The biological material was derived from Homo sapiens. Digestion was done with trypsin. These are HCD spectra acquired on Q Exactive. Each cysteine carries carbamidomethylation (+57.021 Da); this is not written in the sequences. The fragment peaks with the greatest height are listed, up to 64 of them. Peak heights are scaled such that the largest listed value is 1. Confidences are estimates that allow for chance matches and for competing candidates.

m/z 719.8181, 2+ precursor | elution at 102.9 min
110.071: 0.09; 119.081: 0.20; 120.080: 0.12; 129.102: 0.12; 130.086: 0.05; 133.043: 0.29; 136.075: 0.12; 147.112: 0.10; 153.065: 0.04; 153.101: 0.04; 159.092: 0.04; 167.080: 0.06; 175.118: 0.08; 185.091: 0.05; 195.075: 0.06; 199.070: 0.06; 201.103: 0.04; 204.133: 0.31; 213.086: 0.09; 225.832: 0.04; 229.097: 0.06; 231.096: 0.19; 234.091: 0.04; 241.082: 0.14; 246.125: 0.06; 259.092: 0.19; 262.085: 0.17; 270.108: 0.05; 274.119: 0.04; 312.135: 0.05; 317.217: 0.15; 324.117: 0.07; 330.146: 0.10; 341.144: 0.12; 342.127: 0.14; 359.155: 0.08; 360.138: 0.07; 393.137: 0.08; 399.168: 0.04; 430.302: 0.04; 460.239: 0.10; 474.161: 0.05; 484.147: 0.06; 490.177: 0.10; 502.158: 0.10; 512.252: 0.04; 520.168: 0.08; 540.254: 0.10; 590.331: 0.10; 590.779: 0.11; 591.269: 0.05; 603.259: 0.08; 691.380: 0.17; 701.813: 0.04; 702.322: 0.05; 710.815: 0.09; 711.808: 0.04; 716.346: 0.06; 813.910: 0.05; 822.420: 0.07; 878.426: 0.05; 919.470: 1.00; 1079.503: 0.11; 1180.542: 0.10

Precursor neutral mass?
Result 1437.622 Da; calc: (m/z − 1.00728) × 2.

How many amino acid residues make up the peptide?
Its length is 12 residues.

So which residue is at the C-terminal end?
K, that is, lysine.

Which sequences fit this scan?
{"EETCPMTCILGK": 0.99}

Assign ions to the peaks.
- y_1, 147.112
- y_2, 204.133
- y_3, 317.217
- y_4, 430.302
- y_5, 590.331
- y_6, 691.380
- y_7, 822.420
- y_8, 919.470
- y_8(2+), 460.239
- y_9, 1079.503
- y_9(2+), 540.254
- y_10, 1180.542
- y_10(2+), 590.779
- b_2, 259.092
- b_3, 360.138
- b_4, 520.168
- y_1-H2O, 129.102
- y_1-NH3, 130.086
- b_2-H2O, 241.082
- b_3-H2O, 342.127
- b_4-H2O, 502.158
- a_2, 231.096
- precursor-H2O(2+), 710.815
- int. PM-CO, 201.103
- int. PM, 229.097
- int. TC-CO, 234.091
- int. CI-CO, 246.125
- int. TC, 262.085
- int. CI, 274.119
- int. PMT-H2O, 312.135
- int. PMT, 330.146
- int. TCPM, 490.177
- int. PMTCI, 603.259
- int. PMTCIL, 716.346
- imm. C(cam), 133.043

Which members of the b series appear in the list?
b2, b3 and b4.

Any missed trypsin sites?
The peptide contains none.

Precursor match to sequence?
The theoretical value, m/z 719.8224, yields a relative error of -5.9 ppm.

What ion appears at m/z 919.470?
The identity of the m/z 919.470 peak is y_8: the last 8 residues (PMTCILGK), charge 1+.